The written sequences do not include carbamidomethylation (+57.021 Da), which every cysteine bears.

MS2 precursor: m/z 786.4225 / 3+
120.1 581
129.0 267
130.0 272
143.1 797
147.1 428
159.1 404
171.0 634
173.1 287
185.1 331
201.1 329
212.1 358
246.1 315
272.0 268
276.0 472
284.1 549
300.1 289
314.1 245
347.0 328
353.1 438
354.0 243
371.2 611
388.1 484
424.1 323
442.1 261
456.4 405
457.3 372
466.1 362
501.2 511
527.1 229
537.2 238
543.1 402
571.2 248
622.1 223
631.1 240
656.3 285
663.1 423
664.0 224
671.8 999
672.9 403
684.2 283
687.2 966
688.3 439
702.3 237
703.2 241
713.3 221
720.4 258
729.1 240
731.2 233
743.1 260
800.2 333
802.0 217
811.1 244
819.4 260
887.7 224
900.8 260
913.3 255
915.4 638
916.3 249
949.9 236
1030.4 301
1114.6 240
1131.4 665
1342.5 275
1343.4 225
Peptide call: GILSLAFQANPNSEDIWLAAVK (99%)
Elemental formula: C108H169N27O32; Intensity explained: 55%; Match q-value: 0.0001; Protein: Pre-mRNA-processing factor 6 (Prp6, Q9VVU6); Stretches of unproven order: G1-I2, L5-F7, Q8-A9, P11-N12, S13-E14
Assigned peaks:
120.1 581 immonium F
129.0 267 y(1)-18
130.0 272 y(1)-17
143.1 797 a(2)
147.1 428 y(1)
159.1 404 immonium W
171.0 634 b(2)
173.1 287 n/a
185.1 331 n/a
201.1 329 n/a
212.1 358 n/a
246.1 315 y(2)
272.0 268 n/a
276.0 472 n/a
284.1 549 b(3)
300.1 289 y(3)-17
314.1 245 n/a
347.0 328 n/a
353.1 438 b(4)-18
354.0 243 n/a
371.2 611 b(4)
388.1 484 y(4)
424.1 323 n/a
442.1 261 n/a
456.4 405 n/a
457.3 372 n/a
466.1 362 n/a
501.2 511 y(5)
527.1 229 n/a
537.2 238 b(6)-18
543.1 402 n/a
571.2 248 n/a
622.1 223 n/a
631.1 240 n/a
656.3 285 n/a
663.1 423 n/a
664.0 224 n/a
671.8 999 y(12)(2+)
672.9 403 n/a
684.2 283 b(7)-18
687.2 966 y(6)
688.3 439 y(6) 13C
702.3 237 b(7)
703.2 241 n/a
713.3 221 n/a
720.4 258 n/a
729.1 240 y(13)(2+)
731.2 233 n/a
743.1 260 n/a
800.2 333 y(7)
802.0 217 n/a
811.1 244 n/a
819.4 260 y(15)-18(2+)
887.7 224 n/a
900.8 260 n/a
913.3 255 n/a
915.4 638 y(8)
916.3 249 y(8) 13C
949.9 236 n/a
1030.4 301 n/a
1114.6 240 n/a
1131.4 665 y(10)
1342.5 275 y(12)
1343.4 225 y(12) 13C

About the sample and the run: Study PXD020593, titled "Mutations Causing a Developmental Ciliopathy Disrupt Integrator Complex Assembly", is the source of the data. Species listed for the study: Drosophila melanogaster and Homo sapiens. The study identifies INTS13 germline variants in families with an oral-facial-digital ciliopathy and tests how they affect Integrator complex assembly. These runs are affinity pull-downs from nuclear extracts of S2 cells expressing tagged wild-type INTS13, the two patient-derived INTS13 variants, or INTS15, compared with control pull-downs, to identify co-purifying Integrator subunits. Sample conditions: strain: S2. Proteins were digested with trypsin. Acquisition was done on Orbitrap Fusion. Fragment m/z values are accurate only to about 0.5.